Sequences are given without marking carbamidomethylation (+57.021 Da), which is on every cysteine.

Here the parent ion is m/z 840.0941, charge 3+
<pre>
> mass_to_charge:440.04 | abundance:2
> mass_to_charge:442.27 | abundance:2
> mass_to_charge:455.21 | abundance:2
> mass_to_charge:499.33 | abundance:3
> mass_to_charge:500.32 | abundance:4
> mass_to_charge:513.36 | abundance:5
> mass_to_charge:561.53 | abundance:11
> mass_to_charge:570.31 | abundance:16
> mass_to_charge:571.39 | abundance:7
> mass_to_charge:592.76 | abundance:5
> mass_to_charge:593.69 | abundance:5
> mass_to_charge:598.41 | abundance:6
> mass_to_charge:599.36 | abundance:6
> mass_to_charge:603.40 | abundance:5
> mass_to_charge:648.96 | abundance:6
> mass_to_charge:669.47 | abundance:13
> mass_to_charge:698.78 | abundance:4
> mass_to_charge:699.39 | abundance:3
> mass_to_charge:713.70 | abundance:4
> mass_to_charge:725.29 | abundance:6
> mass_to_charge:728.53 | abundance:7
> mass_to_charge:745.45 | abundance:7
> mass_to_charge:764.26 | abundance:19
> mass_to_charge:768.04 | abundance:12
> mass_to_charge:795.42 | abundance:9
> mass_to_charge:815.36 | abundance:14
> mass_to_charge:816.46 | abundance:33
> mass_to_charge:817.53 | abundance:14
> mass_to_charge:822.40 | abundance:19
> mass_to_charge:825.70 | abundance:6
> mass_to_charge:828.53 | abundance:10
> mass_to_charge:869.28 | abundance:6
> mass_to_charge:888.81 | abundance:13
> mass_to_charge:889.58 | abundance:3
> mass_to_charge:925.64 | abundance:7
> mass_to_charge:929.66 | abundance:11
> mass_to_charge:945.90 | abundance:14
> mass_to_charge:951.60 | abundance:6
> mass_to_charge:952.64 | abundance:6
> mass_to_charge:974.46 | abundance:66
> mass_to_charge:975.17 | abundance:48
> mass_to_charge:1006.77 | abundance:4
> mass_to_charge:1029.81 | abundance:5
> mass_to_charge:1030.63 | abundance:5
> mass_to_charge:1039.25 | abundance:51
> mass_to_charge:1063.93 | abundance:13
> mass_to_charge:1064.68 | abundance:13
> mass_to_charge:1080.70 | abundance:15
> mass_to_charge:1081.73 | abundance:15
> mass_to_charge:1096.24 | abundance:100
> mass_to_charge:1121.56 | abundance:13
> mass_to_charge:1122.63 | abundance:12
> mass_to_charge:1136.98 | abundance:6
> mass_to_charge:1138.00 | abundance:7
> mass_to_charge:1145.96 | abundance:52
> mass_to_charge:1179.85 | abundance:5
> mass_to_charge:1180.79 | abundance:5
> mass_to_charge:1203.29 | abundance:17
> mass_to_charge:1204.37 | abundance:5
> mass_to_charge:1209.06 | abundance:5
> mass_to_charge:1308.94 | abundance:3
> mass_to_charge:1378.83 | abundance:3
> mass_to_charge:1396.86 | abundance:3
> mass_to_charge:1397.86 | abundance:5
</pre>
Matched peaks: 442.27 is b4, 513.36 is y5, 570.31 is y6, 669.47 is y7, 764.26 is y21³⁺ or y14²⁺, 795.42 is b14²⁺, 816.46 is y8, 817.53 is y8 13C, 888.81 is y16²⁺, 925.64 is b16²⁺, 929.66 is y9, 945.90 is y17²⁺, 974.46 is y18²⁺ or b9-NH3, 1039.25 is y19²⁺, 1080.70 is b20-H2O²⁺, 1096.24 is y20²⁺, 1145.96 is y21²⁺, 1203.29 is y22²⁺
Interpretation: LDVNEGDTFTFDK[Label:13C(6)15N(2)]VLFVGGDSVK[Label:13C(6)15N(2)] [99%]
Mods: a heavy SILAC label on K13 and a heavy SILAC label on K23
Calculated mass: 2517.2610 Da
Bond coverage: 11 of 22
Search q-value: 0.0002
Residues the ladder does not order: E5-G6, T8-V14, G19-K23

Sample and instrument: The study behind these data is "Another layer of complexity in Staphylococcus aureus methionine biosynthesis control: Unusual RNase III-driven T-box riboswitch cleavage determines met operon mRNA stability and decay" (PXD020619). In terms of species, the sample is from Staphylococcus aureus subsp. aureus str. Newman. Experimental condition: strain: Newman; material: cells; medium: chemically defined medium without methionine; treatment: methionine addition after methionine deprivation; dose: 10 mM methionine. The proteins were cleaved with trypsin. Low-resolution MS/MS; allow 0.5 m/z on fragment masses.